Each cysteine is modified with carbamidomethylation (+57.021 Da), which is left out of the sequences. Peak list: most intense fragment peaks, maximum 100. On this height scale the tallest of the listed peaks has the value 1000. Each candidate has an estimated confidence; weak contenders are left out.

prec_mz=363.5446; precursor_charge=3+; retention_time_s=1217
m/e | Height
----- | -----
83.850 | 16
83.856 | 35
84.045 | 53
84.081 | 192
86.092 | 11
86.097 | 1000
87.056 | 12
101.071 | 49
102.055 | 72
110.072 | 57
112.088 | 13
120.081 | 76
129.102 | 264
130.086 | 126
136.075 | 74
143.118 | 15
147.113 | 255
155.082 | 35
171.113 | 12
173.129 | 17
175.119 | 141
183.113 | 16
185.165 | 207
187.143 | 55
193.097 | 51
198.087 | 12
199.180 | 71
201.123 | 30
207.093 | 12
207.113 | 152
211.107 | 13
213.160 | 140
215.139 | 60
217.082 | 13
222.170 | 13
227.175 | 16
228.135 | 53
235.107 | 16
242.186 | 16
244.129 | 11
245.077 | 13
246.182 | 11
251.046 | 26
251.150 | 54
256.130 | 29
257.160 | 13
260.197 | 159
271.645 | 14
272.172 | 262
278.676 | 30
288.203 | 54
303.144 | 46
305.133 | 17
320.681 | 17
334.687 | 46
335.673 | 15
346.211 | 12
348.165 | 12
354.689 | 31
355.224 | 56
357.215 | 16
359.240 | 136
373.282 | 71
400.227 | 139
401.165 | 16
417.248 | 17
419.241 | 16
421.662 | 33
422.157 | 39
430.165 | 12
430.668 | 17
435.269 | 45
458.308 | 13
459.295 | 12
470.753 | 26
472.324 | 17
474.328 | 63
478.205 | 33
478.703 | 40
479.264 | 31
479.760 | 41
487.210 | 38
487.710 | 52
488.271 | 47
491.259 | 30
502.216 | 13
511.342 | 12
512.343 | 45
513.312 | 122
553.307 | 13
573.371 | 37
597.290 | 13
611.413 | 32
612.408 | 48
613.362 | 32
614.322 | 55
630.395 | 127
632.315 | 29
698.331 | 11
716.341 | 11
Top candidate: LKDEETLLK - secure
PTMs: none
Theoretical neutral mass: 1087.6125 Da
Intensity explained: 42%
Bond coverage: 7 of 8
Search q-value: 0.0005
Organism: Psylliodes chrysocephalus
Measured neutral mass: 1087.612 Da
Order taken from the database: none
Fragment assignments: y_1 147.113, y_2 260.197, y_3 373.282, y_3(2+) 187.143, y_4 474.328, y_8(2+) 488.271, b_2 242.186, b_3 357.215, b_6 716.341, y_1-18 129.102, y_1-17 130.086, y_8-18(2+) 479.264, y_8-17(2+) 479.760, b_5-18 597.290, b_6-18 698.331, int(KDEE) 502.216, imm. E-18 84.045, imm. K-17 84.081, imm. L/I 86.097, imm. E 102.055

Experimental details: The sample derives from Psylliodes chrysocephalus. Conditions of this sample: material: whole body, adult females (pool of 4). Digestion protease: trypsin. MS instrument: Q Exactive | fragmentation: HCD.